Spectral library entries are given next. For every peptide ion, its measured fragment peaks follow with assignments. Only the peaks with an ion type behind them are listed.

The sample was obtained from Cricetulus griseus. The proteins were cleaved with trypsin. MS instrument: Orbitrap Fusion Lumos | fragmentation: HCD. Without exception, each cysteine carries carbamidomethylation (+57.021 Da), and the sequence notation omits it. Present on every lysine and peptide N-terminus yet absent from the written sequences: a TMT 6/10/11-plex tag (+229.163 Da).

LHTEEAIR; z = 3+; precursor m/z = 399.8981
(157.133,12) "internal AI-CO"
(158.092,15) "y_1-NH3"
(173.092,4) "internal EA-CO"
(175.119,49) "y_1"
(185.128,5) "internal AI"
(201.087,7) "internal EA"
(203.103,9) "internal TE-CO"
(213.087,4) "internal TE-H2O"
(230.170,94) "whole tag"
(231.098,10) "internal TE"
(240.660,22) "b_2 2+"
(241.082,5) "internal EE-H2O"
(259.093,6) "internal EE"
(271.176,15) "y_2-NH3"
(282.179,19) "b_3-H2O 2+"
(288.203,9) "y_2"
(291.184,7) "b_3 2+"
(312.119,5) "internal EEA-H2O"
(315.259,58) "a_1"
(330.130,5) "internal EEA"
(342.214,6) "y_3-NH3"
(343.255,100) "b_1"
(346.701,5) "b_4-H2O 2+"
(359.241,24) "y_3"
(360.141,4) "internal TEE"
(411.221,4) "b_5-H2O 2+"
(419.214,3) "y_7-H2O 2+"
(452.318,13) "a_2"
(470.272,9) "y_4-H2O"
(480.313,23) "b_2"
(488.283,28) "y_4"
(599.315,9) "y_5-H2O"
(617.325,18) "y_5"
(718.373,8) "y_6"
Est. probability: 99%